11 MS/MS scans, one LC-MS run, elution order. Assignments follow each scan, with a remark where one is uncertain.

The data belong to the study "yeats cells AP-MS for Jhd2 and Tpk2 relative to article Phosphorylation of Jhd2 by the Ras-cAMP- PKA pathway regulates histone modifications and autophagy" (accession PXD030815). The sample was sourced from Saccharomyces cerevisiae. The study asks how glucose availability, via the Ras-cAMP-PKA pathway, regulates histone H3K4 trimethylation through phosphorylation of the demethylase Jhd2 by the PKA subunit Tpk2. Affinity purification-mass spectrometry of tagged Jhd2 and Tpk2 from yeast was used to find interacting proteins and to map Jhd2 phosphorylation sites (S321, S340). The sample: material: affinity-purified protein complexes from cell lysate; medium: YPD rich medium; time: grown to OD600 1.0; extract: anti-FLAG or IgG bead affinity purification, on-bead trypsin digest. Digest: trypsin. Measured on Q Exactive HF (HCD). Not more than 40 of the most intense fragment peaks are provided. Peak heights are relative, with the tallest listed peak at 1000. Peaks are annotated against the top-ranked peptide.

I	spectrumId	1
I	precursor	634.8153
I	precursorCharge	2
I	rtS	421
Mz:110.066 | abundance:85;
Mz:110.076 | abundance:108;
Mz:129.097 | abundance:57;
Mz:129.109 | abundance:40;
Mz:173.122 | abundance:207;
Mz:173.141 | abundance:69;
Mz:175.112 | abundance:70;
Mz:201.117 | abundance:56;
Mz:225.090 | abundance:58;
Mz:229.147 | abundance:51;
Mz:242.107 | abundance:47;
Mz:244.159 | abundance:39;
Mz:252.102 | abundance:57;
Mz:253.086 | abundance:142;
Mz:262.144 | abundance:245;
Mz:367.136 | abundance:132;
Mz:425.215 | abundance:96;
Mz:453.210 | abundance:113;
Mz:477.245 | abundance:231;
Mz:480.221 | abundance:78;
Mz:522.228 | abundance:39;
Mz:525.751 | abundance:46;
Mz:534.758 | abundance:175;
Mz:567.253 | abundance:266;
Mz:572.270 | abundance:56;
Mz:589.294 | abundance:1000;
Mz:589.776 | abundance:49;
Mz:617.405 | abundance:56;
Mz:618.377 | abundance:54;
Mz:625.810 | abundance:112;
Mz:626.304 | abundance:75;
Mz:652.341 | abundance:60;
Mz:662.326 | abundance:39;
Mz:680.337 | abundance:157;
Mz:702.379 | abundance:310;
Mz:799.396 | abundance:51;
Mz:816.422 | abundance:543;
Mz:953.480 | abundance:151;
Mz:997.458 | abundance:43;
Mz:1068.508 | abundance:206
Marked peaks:
- y5, 589.294
- y6, 702.379
- y7, 816.422
- y8, 953.480
- y8^2, 477.245
- y9, 1068.508
- y9^2, 534.758
- b4, 453.210
- b5, 567.253
- b6, 680.337
- y5-NH3, 572.270
- y7-NH3, 799.396
- y9-H2O^2, 525.751
- b6-H2O, 662.326
- a4, 425.215
- a6, 652.341
- precursor-H2O^2, 625.810
- precursor-NH3^2, 626.304
- int(DHN), 367.136
- int(DHNI), 480.221
Candidate: TVDHNIPTESR
Est. probability: 0.99
PTMs: none; Formula: C52H85N17O20; Calculated mass: 1267.6157 Da; Backbone bonds with an ion: 5 of 10

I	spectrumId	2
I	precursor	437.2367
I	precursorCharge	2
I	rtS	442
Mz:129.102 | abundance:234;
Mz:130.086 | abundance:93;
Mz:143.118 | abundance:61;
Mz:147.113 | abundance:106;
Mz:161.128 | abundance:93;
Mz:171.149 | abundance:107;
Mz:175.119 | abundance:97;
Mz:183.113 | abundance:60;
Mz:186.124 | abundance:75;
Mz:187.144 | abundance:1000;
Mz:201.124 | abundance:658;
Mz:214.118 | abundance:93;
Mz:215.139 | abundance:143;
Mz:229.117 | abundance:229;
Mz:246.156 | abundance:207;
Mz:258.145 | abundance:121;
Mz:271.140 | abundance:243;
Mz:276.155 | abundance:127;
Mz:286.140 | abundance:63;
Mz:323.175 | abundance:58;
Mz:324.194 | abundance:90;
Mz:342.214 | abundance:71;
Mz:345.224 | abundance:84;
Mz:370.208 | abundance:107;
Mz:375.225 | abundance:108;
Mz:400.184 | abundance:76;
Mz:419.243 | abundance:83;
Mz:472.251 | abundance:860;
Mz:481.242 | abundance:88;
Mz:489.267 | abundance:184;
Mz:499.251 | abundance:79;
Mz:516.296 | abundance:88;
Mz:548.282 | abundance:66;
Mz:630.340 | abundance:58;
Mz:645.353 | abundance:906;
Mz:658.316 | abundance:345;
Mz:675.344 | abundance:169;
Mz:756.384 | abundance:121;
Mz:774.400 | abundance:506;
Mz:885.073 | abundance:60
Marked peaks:
- y1, 147.113
- y2, 276.155
- y3, 375.225
- y4, 489.267
- y6, 645.353
- y7, 774.400
- b2, 229.117
- b3, 286.140
- b5, 499.251
- y1-H2O, 129.102
- y1-NH3, 130.086
- y7-H2O, 756.384
- b5-H2O, 481.242
- a2, 201.124
- a3, 258.145
- int(VN-CO), 186.124
- int(VN), 214.118
- int(GVN), 271.140
- int(GVNV), 370.208
- int(EGVN), 400.184
Candidate: VEGVNVEK
Est. probability: 0.99
PTMs: none; Formula: C37H64N10O14; Calculated mass: 872.4603 Da; Backbone bonds with an ion: 7 of 7

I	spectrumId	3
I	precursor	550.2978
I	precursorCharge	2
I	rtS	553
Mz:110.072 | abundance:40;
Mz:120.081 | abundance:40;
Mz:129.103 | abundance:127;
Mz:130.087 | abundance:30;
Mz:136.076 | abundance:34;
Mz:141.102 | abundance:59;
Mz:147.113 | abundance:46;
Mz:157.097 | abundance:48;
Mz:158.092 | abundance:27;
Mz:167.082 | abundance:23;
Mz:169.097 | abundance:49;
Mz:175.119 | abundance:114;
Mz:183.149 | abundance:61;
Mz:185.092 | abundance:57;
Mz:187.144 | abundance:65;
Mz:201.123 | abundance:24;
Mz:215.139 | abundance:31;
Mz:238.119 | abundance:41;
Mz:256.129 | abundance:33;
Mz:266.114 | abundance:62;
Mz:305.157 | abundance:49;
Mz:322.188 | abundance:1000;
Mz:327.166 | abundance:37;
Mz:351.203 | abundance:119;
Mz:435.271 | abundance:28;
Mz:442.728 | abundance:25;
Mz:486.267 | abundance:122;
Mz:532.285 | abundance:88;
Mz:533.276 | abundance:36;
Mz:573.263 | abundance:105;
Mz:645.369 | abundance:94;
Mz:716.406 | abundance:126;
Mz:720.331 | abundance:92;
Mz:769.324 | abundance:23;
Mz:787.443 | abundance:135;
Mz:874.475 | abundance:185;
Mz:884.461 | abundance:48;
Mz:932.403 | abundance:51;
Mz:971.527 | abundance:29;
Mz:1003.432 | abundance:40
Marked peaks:
- y1, 175.119
- y5, 532.285
- y6, 645.369
- y7, 716.406
- y8, 787.443
- y9, 874.475
- y10, 971.527
- y10^2, 486.267
- y1-NH3, 158.092
- int(APS-H2O), 238.119
- int(APS), 256.129
- int(APSA), 327.166
Candidate: GAPSAALNAATR
Est. probability: 0.99
PTMs: none; Formula: C45H78N16O16; Calculated mass: 1098.5782 Da; Backbone bonds with an ion: 7 of 11

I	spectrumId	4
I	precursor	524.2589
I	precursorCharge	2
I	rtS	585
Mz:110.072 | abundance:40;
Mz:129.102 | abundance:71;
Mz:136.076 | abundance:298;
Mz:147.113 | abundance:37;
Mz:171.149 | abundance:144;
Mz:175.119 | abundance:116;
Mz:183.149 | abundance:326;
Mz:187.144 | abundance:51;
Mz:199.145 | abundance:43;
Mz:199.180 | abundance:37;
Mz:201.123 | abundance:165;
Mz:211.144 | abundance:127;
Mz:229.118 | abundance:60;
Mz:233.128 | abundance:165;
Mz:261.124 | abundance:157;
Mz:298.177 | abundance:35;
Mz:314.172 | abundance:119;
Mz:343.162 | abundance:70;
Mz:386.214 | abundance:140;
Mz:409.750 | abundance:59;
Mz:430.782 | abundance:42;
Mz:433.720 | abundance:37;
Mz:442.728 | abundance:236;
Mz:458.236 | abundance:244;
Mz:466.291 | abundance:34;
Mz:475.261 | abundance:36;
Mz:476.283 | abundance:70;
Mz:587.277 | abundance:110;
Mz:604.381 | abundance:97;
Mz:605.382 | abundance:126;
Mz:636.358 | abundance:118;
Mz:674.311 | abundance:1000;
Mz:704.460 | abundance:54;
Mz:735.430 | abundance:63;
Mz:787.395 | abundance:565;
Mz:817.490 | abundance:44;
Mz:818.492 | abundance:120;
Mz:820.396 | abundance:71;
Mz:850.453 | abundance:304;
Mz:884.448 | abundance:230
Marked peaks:
- y1, 175.119
- y4, 458.236
- y5, 587.277
- y6, 674.311
- y7, 787.395
- y8, 884.448
- y8^2, 442.728
- b2, 261.124
- y8-H2O^2, 433.720
- a2, 233.128
- int(PI-CO), 183.149
- int(IS), 201.123
- int(PI), 211.144
- int(PIS), 298.177
- imm. Y, 136.076
Candidate: YPISEGPER
Est. probability: 0.99
PTMs: none; Formula: C46H70N12O16; Calculated mass: 1046.5033 Da; Backbone bonds with an ion: 6 of 8

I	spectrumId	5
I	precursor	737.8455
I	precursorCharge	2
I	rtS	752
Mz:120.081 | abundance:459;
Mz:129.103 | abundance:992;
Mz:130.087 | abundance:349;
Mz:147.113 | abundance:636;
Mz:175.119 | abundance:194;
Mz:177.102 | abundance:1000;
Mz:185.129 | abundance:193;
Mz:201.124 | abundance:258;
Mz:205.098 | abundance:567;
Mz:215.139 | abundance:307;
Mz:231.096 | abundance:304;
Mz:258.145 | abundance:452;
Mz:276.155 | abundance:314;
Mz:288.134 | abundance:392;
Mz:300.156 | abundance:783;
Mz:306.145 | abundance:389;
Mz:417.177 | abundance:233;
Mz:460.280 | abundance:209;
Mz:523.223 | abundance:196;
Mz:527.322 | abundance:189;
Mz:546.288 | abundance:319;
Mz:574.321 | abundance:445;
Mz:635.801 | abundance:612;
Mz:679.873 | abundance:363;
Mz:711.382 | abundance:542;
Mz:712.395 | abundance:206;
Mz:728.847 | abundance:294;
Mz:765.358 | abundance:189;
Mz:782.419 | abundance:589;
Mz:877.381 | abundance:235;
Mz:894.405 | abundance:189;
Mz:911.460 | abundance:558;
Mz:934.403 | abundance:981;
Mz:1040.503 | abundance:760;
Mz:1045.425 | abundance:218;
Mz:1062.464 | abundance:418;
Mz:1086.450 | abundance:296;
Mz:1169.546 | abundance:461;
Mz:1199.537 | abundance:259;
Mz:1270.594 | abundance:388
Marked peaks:
- y1, 147.113
- y2, 276.155
- y4, 460.280
- y5, 574.321
- y6, 711.382
- y7, 782.419
- y8, 911.460
- y9, 1040.503
- y10, 1169.546
- y11, 1270.594
- y11^2, 635.801
- b2, 205.098
- b3, 306.145
- b10, 1086.450
- b11, 1199.537
- y1-H2O, 129.103
- y1-NH3, 130.087
- y2-H2O, 258.145
- b3-H2O, 288.134
- b4-H2O, 417.177
- a2, 177.102
- precursor-H2O^2, 728.847
- int(AL), 185.129
- int(TE), 231.096
- imm. F, 120.081
Candidate: GFTEEEAHNALEK
Est. probability: 0.99
PTMs: none; Formula: C63H95N17O24; Calculated mass: 1473.6736 Da; Backbone bonds with an ion: 11 of 12

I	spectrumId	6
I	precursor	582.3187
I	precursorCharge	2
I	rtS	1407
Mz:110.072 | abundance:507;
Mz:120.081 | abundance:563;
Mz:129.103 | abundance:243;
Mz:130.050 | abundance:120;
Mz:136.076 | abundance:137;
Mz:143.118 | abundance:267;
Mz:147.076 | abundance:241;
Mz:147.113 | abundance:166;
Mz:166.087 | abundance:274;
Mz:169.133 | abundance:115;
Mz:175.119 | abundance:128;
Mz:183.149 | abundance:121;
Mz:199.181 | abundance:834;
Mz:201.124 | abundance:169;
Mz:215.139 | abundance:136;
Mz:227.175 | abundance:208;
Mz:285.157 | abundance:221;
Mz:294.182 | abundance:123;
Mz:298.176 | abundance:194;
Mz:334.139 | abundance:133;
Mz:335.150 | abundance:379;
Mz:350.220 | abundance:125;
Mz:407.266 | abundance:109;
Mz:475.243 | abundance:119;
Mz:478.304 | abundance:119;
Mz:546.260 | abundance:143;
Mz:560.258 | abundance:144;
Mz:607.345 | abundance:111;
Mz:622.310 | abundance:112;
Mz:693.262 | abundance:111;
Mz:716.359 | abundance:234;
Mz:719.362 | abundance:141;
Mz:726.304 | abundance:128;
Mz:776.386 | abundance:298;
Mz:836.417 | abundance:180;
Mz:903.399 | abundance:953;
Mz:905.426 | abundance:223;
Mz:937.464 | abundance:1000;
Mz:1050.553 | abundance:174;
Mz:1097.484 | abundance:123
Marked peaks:
- y1, 147.113
- y2, 294.182
- y3, 407.266
- y4, 478.304
- y5, 607.345
- y7, 836.417
- y8, 937.464
- y9, 1050.553
- b2, 227.175
- y1-H2O, 129.103
- a2, 199.181
- imm. F, 120.081
Candidate: IITNDEALFK
Est. probability: 0.99
PTMs: none; Formula: C53H86N12O17; Calculated mass: 1162.6234 Da; Backbone bonds with an ion: 8 of 9

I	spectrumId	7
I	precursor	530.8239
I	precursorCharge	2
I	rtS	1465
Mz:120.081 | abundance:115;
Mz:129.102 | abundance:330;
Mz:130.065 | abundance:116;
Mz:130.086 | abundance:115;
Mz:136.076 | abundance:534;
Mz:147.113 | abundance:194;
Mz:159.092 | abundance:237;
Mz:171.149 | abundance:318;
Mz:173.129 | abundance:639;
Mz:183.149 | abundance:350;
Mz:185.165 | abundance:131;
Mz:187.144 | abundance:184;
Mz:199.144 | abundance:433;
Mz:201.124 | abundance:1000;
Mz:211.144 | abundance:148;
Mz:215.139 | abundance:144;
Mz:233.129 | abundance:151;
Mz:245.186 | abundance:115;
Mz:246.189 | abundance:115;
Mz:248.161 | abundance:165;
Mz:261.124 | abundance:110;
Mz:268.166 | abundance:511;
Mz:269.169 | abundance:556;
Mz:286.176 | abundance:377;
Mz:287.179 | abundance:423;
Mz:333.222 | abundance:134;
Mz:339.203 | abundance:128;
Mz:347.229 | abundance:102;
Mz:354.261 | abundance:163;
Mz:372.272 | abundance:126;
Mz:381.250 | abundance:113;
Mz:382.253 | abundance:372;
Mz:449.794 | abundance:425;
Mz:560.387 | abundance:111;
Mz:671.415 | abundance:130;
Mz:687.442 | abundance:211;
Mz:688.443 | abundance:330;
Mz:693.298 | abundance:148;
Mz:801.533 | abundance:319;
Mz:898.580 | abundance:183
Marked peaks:
- y1, 147.113
- y2, 248.161
- y3, 347.229
- y6, 687.442
- b2, 261.124
- y1-H2O, 129.102
- y1-NH3, 130.086
- y4-NH3^2, 215.139
- a2, 233.129
- imm. Y, 136.076
Candidate: YPIQLVVTK
Est. probability: 0.80

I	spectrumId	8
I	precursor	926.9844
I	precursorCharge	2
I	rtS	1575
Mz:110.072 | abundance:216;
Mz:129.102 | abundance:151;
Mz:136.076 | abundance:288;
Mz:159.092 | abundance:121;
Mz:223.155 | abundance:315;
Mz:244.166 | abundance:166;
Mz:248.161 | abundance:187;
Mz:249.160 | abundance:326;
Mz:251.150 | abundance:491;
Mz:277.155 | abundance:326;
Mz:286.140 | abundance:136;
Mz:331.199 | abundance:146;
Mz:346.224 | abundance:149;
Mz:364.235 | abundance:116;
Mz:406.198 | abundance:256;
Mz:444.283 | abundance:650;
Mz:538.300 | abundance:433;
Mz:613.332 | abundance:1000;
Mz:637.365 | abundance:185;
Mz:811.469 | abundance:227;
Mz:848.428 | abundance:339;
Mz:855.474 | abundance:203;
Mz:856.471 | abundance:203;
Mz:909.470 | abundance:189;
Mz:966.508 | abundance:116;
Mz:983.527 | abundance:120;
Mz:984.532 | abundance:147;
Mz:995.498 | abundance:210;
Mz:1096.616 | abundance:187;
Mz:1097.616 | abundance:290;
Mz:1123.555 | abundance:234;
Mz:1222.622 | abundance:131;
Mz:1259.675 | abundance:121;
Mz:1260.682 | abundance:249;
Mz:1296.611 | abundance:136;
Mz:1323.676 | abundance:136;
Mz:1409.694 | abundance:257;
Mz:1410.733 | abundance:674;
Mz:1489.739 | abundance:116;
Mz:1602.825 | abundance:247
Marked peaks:
- y2, 248.161
- y4, 444.283
- y15, 1489.739
- y16, 1602.825
- b2, 251.150
- b3, 364.235
- b13, 1296.611
- b14, 1409.694
- y1-H2O, 129.102
- b3-H2O, 346.224
- a2, 223.155
- imm. H, 110.072
Candidate: HLIDSATGDDISALPVTK
Est. probability: 0.90
PTMs: none; Formula: C80H133N21O29; Calculated mass: 1851.9578 Da; Backbone bonds with an ion: 5 of 17

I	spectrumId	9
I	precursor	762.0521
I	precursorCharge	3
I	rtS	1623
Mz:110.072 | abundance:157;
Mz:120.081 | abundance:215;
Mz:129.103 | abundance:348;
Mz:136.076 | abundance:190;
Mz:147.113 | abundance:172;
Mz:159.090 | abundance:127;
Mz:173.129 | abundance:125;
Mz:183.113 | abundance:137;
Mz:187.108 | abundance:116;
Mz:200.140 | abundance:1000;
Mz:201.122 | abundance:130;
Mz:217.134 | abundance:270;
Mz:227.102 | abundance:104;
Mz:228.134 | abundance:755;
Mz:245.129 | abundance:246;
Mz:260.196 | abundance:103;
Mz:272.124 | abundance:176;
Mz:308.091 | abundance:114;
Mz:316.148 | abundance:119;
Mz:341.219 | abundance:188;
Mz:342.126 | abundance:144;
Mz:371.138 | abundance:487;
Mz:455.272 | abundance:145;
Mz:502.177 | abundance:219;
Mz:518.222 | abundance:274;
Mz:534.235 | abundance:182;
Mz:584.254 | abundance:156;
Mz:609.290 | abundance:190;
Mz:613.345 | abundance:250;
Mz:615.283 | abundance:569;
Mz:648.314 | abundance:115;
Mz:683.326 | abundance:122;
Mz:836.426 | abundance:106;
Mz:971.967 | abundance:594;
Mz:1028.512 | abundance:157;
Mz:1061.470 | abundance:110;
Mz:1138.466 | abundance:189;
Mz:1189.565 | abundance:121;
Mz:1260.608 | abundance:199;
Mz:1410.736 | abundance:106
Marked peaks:
- y1, 147.113
- y9, 1061.470
- y10, 1189.565
- y11, 1260.608
- y17^2, 971.967
- y17^3, 648.314
- y18^2, 1028.512
- b2, 228.134
- b3, 341.219
- y1-H2O, 129.103
- a2, 200.140
- int(EDQE), 502.177
- int(PEDLE), 584.254
- int(PEDLEV), 683.326
Candidate: NIIPEDLEVAKEDQEGEQVK isolated at M+1
Est. probability: 0.90
PTMs: none; Formula: C97H159N25O38; Calculated mass: 2282.1278 Da; Backbone bonds with an ion: 6 of 19

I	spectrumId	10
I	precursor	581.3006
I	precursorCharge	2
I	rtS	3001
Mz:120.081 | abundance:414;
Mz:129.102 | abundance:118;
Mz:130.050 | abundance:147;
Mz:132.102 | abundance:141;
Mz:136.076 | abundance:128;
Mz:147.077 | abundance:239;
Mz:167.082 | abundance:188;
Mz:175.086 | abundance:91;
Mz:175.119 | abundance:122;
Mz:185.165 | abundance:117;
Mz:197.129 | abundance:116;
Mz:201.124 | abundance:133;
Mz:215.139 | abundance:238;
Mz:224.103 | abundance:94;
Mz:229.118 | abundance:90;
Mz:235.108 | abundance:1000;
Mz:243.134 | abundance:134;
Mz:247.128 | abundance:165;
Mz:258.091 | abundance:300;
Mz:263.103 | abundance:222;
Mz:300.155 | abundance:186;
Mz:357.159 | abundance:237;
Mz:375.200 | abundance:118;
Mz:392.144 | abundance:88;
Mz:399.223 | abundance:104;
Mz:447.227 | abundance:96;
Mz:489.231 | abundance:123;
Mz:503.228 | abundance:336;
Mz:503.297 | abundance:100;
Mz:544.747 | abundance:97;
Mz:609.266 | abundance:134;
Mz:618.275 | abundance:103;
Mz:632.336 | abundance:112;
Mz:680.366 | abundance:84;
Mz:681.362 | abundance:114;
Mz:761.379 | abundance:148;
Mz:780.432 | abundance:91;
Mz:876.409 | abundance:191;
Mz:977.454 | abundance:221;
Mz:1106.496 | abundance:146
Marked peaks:
- y1, 147.077
- y4, 503.228
- b4, 399.223
- y1-NH3, 130.050
- y2-NH3, 229.118
- a2, 185.165
- int(LDA), 300.155
- int(PC[Carbamidomethyl]V), 357.159
- int(DALF), 447.227
- imm. F, 120.081
Candidate: VLDALFPC[Carbamidomethyl]VQ
Est. probability: 0.75

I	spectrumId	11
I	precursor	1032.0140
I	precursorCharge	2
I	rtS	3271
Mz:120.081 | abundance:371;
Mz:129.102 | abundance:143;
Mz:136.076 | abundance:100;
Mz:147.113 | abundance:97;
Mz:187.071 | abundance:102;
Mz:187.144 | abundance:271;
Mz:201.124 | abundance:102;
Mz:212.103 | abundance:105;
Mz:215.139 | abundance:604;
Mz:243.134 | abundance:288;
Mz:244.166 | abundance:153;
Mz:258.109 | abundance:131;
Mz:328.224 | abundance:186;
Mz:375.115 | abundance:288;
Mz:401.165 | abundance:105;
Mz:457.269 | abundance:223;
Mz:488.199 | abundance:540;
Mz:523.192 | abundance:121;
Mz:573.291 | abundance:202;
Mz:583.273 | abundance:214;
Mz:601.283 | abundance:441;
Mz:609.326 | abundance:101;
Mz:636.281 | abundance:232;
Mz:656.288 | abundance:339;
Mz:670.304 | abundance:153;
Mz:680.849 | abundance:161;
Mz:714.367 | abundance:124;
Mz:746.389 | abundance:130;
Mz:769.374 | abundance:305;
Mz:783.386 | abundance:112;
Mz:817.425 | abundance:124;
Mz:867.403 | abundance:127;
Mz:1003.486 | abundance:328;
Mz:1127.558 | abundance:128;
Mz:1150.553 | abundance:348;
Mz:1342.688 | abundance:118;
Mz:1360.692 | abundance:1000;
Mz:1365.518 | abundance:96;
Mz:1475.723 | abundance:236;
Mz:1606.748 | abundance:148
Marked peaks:
- y1, 147.113
- y5, 609.326
- y6, 746.389
- y7, 817.425
- y9, 1003.486
- y10, 1150.553
- y12, 1360.692
- y12^2, 680.849
- y13, 1475.723
- y14, 1606.748
- b2, 215.139
- b3, 328.224
- b4, 457.269
- y1-H2O, 129.102
- y12-H2O, 1342.688
- a2, 187.144
- int(GE), 187.071
- int(LS), 201.124
- int(LE), 243.134
- int(GEA), 258.109
- imm. F, 120.081
Candidate: TLLEMDPIFGEAHDFLSK
Est. probability: 0.99
PTMs: none; Formula: C94H143N21O29S; Calculated mass: 2062.0081 Da; Backbone bonds with an ion: 11 of 17